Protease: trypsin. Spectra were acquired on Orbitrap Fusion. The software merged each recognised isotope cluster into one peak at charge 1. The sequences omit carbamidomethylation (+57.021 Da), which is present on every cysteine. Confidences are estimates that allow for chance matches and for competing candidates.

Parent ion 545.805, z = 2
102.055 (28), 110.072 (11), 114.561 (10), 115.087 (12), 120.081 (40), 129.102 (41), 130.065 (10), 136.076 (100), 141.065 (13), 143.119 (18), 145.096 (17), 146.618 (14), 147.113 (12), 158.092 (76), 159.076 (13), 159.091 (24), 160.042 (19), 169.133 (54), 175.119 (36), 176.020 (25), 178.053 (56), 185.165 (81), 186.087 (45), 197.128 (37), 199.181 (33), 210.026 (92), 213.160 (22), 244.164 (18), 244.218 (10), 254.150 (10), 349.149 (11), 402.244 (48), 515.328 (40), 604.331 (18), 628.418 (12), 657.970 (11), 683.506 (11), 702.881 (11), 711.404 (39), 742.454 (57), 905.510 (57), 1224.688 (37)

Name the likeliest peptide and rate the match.
NAYNLIVAGR
Confidence in the match: near certain

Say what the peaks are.
imm(Y) (136.076), a2 (158.092), y1 (175.119), b2 (186.087), b3 (349.149), y4 (402.244), y5 (515.328), y6 (628.418), y7 (742.454), y8 (905.510)

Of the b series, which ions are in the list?
b2 and b3.